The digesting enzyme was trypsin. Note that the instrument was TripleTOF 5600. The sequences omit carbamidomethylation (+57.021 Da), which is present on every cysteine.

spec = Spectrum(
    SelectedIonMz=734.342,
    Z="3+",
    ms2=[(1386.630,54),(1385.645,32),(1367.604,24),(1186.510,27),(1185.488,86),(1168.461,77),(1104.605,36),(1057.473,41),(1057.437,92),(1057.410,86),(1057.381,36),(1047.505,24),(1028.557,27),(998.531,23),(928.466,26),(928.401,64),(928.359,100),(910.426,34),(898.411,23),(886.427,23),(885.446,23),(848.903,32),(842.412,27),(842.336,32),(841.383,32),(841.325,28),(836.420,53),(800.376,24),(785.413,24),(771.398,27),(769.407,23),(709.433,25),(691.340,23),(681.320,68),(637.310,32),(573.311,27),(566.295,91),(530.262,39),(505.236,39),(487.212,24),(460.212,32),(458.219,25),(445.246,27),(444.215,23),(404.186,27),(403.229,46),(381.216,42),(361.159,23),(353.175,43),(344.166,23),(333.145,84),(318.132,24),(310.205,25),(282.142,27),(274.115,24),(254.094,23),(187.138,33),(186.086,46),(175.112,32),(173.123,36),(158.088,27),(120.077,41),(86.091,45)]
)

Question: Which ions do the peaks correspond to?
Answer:
y(8): 1057.437
y(4): 566.295
y(9): 1185.488
y(9)-NH3: 1168.461
y(5): 681.320
y(7): 928.401
y(3): 403.229
b(2): 186.086
b(5): 505.236
y(14)^2: 848.903
b(4): 404.186
y(13)^2: 800.376
y(11)-H2O: 1367.604
b(9)-NH3: 886.427
b(10)-H2O: 998.531
b(9)-H2O: 885.446

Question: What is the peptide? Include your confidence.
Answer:
1) NAFATPTISLQESCDYLDR, 99%

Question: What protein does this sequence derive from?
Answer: Transcription elongation factor SPT6 (SUPT6H, Q7KZ85), residues 323 to 341.

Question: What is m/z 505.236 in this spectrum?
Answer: At m/z 505.236 the ion is b(5), which denotes the first 5 residues (NAFAT), charge 1+.